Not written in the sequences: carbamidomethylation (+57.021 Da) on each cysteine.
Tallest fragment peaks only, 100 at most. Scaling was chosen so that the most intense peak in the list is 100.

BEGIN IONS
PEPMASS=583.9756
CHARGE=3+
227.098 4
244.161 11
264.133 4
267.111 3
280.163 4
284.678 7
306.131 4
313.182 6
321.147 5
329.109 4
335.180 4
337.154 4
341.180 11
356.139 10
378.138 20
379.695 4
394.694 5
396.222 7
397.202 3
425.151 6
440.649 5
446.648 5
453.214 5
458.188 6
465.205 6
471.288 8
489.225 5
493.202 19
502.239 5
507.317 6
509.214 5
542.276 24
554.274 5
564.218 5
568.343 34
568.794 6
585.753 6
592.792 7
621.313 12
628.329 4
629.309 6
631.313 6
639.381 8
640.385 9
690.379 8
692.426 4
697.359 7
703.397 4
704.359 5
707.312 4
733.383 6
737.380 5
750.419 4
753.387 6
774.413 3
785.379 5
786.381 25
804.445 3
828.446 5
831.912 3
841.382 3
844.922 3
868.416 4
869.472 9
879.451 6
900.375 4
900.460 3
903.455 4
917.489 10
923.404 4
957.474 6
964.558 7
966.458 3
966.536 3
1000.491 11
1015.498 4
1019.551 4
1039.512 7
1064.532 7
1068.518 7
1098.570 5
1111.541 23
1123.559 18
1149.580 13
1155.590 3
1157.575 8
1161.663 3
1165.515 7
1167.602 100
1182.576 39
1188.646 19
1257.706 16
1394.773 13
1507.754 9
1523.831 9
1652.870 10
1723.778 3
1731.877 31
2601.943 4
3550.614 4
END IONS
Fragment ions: 244.161: y2, 568.343: y6, 284.678: y6(2+), 639.381: y7, 753.387: b7, 1111.541: b10, 1182.576: b11, 341.180: y4-NH3
Hits:
1. AFFTSKALNMAIPGGPK (confidence 55%)
Measured neutral mass: 1748.905 Da

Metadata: The sample derives from Mus musculus. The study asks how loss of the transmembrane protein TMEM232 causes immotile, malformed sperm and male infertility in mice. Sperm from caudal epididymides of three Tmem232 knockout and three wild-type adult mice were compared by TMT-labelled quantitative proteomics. Sample details: material: sperm from caudal epididymis; time: 8 weeks old; multiplexed genotypes: Tmem232 knockout and wild type. The sample was digested using trypsin. Acquisition was done on timsTOF Pro. The software merged each recognised isotope cluster into one peak at charge 1.